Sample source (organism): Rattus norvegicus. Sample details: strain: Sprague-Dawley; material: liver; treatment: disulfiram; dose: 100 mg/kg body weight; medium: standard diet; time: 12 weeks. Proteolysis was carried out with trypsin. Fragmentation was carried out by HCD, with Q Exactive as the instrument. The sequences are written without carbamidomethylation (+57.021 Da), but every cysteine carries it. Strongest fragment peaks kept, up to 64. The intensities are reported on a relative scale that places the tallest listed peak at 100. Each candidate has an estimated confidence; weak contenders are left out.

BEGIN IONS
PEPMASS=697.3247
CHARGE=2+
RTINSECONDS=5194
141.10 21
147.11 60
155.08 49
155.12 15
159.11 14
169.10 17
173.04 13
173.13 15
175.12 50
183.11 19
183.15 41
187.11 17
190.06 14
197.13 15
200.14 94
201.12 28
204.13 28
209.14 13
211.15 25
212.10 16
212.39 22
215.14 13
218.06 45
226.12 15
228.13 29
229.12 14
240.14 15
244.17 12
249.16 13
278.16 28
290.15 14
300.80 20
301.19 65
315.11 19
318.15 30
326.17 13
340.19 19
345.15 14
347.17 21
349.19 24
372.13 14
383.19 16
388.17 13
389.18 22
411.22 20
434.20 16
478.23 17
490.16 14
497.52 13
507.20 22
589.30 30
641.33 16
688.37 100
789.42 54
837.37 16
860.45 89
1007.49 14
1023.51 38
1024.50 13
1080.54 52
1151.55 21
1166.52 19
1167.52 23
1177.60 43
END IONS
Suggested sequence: NICFNIDSEPGK, 0.90
PTMs: only the fixed ones
Elemental formula: C59H92N16O21S
Error: +0.3 ppm
Explained intensity: 21%
Cleavages seen: 5 of 11
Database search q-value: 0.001
Neutral mass: 1392.635 Da
Residues the ladder does not order: N1-I2, F4-E9
Annotated peaks: y1 (147.11), y2-NH3 (187.11), a2 (200.14), y2 (204.13), b2 (228.13), y3 (301.19), b3 (388.17), y10 (1166.52), y10 iso1 (1167.52)